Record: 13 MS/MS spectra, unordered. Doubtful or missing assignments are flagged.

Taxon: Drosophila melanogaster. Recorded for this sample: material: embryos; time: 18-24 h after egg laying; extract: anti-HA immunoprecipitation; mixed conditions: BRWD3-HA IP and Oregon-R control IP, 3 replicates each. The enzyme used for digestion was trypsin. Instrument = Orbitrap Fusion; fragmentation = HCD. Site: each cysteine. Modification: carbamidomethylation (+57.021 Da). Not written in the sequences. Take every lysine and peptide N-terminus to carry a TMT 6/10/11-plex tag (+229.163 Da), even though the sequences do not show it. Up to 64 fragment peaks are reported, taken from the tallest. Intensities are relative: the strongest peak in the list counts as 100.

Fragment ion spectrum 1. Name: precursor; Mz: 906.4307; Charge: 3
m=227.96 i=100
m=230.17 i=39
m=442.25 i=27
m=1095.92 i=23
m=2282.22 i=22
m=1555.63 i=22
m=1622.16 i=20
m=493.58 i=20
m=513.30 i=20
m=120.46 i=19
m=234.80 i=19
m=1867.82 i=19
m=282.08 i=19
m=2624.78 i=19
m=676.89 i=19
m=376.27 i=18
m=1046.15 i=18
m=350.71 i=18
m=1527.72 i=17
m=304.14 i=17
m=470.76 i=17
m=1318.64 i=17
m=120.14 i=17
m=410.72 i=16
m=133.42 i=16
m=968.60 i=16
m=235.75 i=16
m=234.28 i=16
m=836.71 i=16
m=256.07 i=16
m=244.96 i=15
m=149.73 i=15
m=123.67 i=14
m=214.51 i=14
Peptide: no peptide assigned
Precursor neutral mass: 2716.270 Da

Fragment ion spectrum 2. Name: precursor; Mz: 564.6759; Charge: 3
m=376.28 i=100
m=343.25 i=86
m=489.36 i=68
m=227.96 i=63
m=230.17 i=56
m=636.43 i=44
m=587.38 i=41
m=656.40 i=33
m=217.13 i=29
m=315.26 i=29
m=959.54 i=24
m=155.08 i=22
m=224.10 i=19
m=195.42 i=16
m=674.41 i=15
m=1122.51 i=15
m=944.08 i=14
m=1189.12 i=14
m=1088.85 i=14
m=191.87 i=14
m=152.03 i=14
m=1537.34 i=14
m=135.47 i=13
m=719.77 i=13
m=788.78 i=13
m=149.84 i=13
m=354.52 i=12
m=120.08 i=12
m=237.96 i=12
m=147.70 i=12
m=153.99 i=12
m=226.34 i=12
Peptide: IPFSLDGPFIK
Confidence: 0.98
Close rivals: none close
Precursor neutral mass: 1691.006 Da; Residues whose order the peaks leave open: P2-F3, L5-G7
Assigned peaks:
m=376.28 i=100 (y1)
m=343.25 i=86 (b1)
m=489.36 i=68 (y2)
m=227.96 i=63 (?)
m=230.17 i=56 (intact tag)
m=636.43 i=44 (y3)
m=587.38 i=41 (b3)
m=656.40 i=33 (b4-H2O)
m=217.13 i=29 (?)
m=315.26 i=29 (a1)
m=959.54 i=24 (b7)
m=155.08 i=22 (internal GP)
m=224.10 i=19 (?)
m=195.42 i=16 (?)
m=674.41 i=15 (b4)
m=1122.51 i=15 (?)
m=944.08 i=14 (?)
m=1189.12 i=14 (?)
m=1088.85 i=14 (?)
m=191.87 i=14 (?)
m=152.03 i=14 (?)
m=1537.34 i=14 (?)
m=135.47 i=13 (?)
m=719.77 i=13 (?)
m=788.78 i=13 (?)
m=149.84 i=13 (?)
m=354.52 i=12 (?)
m=120.08 i=12 (Imm-F)
m=237.96 i=12 (?)
m=147.70 i=12 (?)
m=153.99 i=12 (?)
m=226.34 i=12 (?)

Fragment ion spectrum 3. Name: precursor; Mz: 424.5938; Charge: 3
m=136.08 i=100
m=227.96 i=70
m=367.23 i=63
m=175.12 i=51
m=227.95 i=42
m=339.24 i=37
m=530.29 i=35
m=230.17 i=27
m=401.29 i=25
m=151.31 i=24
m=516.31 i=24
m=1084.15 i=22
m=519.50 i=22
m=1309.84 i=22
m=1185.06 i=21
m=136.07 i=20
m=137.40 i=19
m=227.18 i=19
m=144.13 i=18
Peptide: HYILDLLR
Confidence: 0.85
Close rivals: something unlisted (0.15)
Precursor neutral mass: 1270.760 Da; Residues whose order the peaks leave open: none
Assigned peaks:
m=136.08 i=100 (Imm-Y)
m=227.96 i=70 (?)
m=367.23 i=63 (b1)
m=175.12 i=51 (y1)
m=227.95 i=42 (?)
m=339.24 i=37 (a1)
m=530.29 i=35 (b2)
m=230.17 i=27 (intact tag)
m=401.29 i=25 (y3)
m=151.31 i=24 (?)
m=516.31 i=24 (y4)
m=1084.15 i=22 (?)
m=519.50 i=22 (?)
m=1309.84 i=22 (?)
m=1185.06 i=21 (?)
m=136.07 i=20 (?)
m=137.40 i=19 (?)
m=227.18 i=19 (?)
m=144.13 i=18 (?)

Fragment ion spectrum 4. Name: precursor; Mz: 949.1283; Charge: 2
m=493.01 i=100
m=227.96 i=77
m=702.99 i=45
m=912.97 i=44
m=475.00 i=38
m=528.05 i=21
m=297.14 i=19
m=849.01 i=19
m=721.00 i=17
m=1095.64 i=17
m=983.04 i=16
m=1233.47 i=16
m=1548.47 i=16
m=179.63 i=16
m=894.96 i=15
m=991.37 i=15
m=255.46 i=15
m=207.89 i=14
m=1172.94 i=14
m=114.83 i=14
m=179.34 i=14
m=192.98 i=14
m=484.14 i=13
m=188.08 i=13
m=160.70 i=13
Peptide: no peptide assigned
Precursor neutral mass: 1896.242 Da

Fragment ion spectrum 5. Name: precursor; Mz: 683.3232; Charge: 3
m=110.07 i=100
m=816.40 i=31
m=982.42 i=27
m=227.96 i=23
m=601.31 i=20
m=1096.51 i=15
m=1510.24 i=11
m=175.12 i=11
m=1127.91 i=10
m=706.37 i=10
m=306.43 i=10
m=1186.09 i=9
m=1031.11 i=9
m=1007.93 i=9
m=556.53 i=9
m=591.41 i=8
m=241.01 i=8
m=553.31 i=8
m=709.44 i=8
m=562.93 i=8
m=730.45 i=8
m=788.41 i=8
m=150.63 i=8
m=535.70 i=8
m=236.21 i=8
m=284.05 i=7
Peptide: no peptide assigned
Precursor neutral mass: 2046.948 Da

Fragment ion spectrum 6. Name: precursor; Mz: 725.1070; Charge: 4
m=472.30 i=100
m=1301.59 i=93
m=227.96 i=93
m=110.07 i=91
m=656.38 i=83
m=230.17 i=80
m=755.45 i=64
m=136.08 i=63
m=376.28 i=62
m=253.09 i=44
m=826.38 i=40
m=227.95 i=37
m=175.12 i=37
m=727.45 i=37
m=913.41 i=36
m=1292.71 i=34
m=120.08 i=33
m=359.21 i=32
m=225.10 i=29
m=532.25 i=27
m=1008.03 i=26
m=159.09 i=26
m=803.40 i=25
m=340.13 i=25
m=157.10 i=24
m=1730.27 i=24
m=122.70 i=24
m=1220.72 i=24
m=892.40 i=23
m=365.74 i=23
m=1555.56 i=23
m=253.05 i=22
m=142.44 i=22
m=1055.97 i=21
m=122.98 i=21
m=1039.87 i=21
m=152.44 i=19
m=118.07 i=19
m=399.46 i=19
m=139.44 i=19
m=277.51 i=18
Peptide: no peptide assigned
Precursor neutral mass: 2896.399 Da

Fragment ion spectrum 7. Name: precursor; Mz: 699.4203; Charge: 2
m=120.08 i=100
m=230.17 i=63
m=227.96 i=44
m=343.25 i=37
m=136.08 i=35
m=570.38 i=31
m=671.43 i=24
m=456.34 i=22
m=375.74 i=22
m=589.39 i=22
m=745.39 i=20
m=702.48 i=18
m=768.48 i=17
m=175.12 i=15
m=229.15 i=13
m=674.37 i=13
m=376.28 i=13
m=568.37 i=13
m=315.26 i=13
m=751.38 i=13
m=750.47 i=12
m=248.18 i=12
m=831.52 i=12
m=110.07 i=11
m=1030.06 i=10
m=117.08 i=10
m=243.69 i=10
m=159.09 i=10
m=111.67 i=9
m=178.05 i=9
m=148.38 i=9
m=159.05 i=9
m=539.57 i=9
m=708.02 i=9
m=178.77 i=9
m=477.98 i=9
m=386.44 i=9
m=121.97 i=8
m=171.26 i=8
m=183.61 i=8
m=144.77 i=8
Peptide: none found
Precursor neutral mass: 1396.826 Da

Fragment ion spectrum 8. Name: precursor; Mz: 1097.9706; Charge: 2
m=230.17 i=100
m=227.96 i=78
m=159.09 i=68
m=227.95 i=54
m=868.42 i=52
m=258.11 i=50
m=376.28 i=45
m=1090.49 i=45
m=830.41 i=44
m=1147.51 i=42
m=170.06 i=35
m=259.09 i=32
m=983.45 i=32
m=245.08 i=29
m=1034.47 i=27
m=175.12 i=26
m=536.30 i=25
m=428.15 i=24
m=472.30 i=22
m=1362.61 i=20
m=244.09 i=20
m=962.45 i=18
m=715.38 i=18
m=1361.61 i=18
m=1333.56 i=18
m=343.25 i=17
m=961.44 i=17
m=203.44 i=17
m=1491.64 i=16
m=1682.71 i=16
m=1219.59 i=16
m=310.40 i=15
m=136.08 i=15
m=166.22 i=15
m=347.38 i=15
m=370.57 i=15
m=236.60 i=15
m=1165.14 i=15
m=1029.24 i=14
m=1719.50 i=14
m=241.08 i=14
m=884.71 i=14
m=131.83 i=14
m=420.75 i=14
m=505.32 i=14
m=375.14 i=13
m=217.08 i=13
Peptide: LEQDDMEGVDENEWQE
Confidence: 0.95
Close rivals: none close
Precursor neutral mass: 2193.927 Da; Residues whose order the peaks leave open: Q3-D4, V9-D10, E11-E16
Assigned peaks:
m=230.17 i=100 (intact tag)
m=227.96 i=78 (?)
m=159.09 i=68 (Imm-W)
m=227.95 i=54 (?)
m=868.42 i=52 (?)
m=258.11 i=50 (y2-H2O)
m=376.28 i=45 (?)
m=1090.49 i=45 (b7)
m=830.41 i=44 (b5)
m=1147.51 i=42 (b8)
m=170.06 i=35 (?)
m=259.09 i=32 (y2-NH3)
m=983.45 i=32 (?)
m=245.08 i=29 (?)
m=1034.47 i=27 (?)
m=175.12 i=26 (?)
m=536.30 i=25 (?)
m=428.15 i=24 (?)
m=472.30 i=22 (b2)
m=1362.61 i=20 (b10 isotope)
m=244.09 i=20 (?)
m=962.45 i=18 (b6 isotope)
m=715.38 i=18 (b4)
m=1361.61 i=18 (b10)
m=1333.56 i=18 (?)
m=343.25 i=17 (b1)
m=961.44 i=17 (b6)
m=203.44 i=17 (?)
m=1491.64 i=16 (?)
m=1682.71 i=16 (?)
m=1219.59 i=16 (?)
m=310.40 i=15 (?)
m=136.08 i=15 (?)
m=166.22 i=15 (?)
m=347.38 i=15 (?)
m=370.57 i=15 (?)
m=236.60 i=15 (?)
m=1165.14 i=15 (?)
m=1029.24 i=14 (?)
m=1719.50 i=14 (?)
m=241.08 i=14 (?)
m=884.71 i=14 (?)
m=131.83 i=14 (?)
m=420.75 i=14 (?)
m=505.32 i=14 (?)
m=375.14 i=13 (?)
m=217.08 i=13 (?)

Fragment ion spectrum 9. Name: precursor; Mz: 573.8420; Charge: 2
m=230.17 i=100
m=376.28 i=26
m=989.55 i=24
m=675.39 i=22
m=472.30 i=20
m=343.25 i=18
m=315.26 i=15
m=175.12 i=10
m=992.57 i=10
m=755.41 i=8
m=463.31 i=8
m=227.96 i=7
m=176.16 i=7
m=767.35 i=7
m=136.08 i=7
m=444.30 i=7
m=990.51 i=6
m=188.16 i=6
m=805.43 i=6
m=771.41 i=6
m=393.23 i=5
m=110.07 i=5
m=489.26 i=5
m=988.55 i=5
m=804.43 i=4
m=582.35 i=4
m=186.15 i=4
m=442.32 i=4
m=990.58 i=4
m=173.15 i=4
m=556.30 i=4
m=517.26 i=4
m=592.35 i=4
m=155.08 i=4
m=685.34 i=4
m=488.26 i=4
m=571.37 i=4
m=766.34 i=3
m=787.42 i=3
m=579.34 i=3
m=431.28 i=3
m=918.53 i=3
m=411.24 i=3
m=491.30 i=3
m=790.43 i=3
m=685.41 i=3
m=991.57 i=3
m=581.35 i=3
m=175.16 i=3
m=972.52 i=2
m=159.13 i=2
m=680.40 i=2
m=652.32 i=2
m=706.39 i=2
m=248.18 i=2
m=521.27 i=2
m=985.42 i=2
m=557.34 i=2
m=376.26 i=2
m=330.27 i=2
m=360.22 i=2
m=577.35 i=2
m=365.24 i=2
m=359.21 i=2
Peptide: not identified
Precursor neutral mass: 1145.669 Da

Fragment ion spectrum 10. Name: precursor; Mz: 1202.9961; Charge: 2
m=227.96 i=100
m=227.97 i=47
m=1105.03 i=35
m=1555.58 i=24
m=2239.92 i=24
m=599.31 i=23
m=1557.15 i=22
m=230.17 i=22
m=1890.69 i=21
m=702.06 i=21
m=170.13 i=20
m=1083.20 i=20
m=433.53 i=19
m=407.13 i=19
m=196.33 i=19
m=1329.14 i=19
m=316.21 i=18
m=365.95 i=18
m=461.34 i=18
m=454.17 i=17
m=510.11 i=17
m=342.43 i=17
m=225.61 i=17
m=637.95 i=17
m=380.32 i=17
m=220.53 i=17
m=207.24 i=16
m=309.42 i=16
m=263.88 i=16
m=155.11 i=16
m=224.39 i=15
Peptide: none found
Precursor neutral mass: 2403.978 Da

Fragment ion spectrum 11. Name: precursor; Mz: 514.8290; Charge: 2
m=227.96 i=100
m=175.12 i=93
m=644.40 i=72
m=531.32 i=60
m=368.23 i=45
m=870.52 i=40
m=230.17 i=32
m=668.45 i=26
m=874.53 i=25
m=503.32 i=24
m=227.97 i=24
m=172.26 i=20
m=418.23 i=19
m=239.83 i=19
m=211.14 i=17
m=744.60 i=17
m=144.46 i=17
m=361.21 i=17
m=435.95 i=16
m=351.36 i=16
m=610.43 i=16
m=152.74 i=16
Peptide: MGLLPLR
Confidence: 0.80
Close rivals: something unlisted (0.20)
Precursor neutral mass: 1027.643 Da
Assigned peaks:
m=227.96 i=100 (?)
m=175.12 i=93 (y1)
m=644.40 i=72 (b4)
m=531.32 i=60 (b3)
m=368.23 i=45 (y3-NH3)
m=870.52 i=40 (?)
m=230.17 i=32 (intact tag)
m=668.45 i=26 (y6)
m=874.53 i=25 (?)
m=503.32 i=24 (a3)
m=227.97 i=24 (?)
m=172.26 i=20 (?)
m=418.23 i=19 (b2)
m=239.83 i=19 (?)
m=211.14 i=17 (internal LP)
m=744.60 i=17 (?)
m=144.46 i=17 (?)
m=361.21 i=17 (b1)
m=435.95 i=16 (?)
m=351.36 i=16 (?)
m=610.43 i=16 (?)
m=152.74 i=16 (?)

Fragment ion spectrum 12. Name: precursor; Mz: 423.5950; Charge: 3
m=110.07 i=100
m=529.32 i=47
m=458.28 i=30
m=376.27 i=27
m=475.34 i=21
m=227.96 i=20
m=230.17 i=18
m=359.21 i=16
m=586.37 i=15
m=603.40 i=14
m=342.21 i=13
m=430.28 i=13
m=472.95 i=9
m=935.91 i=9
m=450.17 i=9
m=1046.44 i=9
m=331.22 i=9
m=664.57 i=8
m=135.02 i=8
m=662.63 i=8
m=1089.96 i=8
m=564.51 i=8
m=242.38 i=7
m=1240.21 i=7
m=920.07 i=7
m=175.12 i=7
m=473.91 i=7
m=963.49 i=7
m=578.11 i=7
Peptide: EVAHQVK
Confidence: 0.90
Close rivals: none close
Precursor neutral mass: 1267.763 Da; Residues whose order the peaks leave open: none
Assigned peaks:
m=110.07 i=100 (Imm-H)
m=529.32 i=47 (b3)
m=458.28 i=30 (b2)
m=376.27 i=27 (y1)
m=475.34 i=21 (y2)
m=227.96 i=20 (?)
m=230.17 i=18 (intact tag)
m=359.21 i=16 (b1)
m=586.37 i=15 (y3-NH3)
m=603.40 i=14 (y3)
m=342.21 i=13 (?)
m=430.28 i=13 (a2)
m=472.95 i=9 (?)
m=935.91 i=9 (?)
m=450.17 i=9 (?)
m=1046.44 i=9 (?)
m=331.22 i=9 (a1)
m=664.57 i=8 (?)
m=135.02 i=8 (?)
m=662.63 i=8 (?)
m=1089.96 i=8 (?)
m=564.51 i=8 (?)
m=242.38 i=7 (?)
m=1240.21 i=7 (?)
m=920.07 i=7 (?)
m=175.12 i=7 (?)
m=473.91 i=7 (?)
m=963.49 i=7 (?)
m=578.11 i=7 (?)

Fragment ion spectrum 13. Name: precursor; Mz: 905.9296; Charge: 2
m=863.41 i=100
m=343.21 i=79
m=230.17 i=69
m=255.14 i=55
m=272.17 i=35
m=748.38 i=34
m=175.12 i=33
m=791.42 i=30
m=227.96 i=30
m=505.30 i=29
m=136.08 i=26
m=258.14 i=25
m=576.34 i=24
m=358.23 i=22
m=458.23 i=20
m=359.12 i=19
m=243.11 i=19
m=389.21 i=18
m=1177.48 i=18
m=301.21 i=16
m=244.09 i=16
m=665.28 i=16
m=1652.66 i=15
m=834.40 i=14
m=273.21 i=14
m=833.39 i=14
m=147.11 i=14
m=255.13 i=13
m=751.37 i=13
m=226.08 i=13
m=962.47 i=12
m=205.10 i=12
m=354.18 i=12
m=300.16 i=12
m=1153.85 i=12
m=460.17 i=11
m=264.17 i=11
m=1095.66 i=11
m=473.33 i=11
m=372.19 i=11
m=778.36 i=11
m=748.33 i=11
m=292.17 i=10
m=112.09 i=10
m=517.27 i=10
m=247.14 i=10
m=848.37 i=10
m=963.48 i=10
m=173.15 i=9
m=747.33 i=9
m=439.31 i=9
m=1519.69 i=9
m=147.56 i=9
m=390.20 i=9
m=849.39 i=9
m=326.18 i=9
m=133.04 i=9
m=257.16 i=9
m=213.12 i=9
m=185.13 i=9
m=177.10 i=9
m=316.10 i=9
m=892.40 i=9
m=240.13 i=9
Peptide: no confident match
Precursor neutral mass: 1809.845 Da